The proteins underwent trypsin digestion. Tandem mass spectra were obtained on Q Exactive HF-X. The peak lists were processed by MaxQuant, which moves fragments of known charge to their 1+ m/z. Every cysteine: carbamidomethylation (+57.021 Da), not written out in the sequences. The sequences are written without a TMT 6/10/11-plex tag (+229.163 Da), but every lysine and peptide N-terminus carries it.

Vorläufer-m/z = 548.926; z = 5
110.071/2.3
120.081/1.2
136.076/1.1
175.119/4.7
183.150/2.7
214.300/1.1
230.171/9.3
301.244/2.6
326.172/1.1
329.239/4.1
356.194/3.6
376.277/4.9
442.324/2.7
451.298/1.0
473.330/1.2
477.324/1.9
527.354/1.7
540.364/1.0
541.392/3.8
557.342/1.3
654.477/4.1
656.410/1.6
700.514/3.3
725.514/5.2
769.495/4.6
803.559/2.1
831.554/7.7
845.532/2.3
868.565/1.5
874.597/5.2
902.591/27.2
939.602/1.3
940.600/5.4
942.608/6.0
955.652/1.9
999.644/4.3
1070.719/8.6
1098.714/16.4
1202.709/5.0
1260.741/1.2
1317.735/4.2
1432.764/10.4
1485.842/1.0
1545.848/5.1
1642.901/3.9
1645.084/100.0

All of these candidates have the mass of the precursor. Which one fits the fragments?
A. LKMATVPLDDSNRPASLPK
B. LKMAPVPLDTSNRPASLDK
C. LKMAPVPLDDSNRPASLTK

Choice C, LKMAPVPLDDSNRPASLTK.

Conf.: confident, 99%
Identified fragments: {"b4": 902.591, "b6": 1098.714, "y11": 1432.764, "whole tag": 230.171, "a6": 1070.719, "b3": 831.554, "a4": 874.597, "y12": 1545.848, "y9": 1202.709, "y1": 376.277, "b5": 999.644, "y10": 1317.735, "y13": 1642.901, "b2": 700.514, "y6": 845.532, "a3": 803.559, "y2": 477.324, "int(PLD)": 326.172}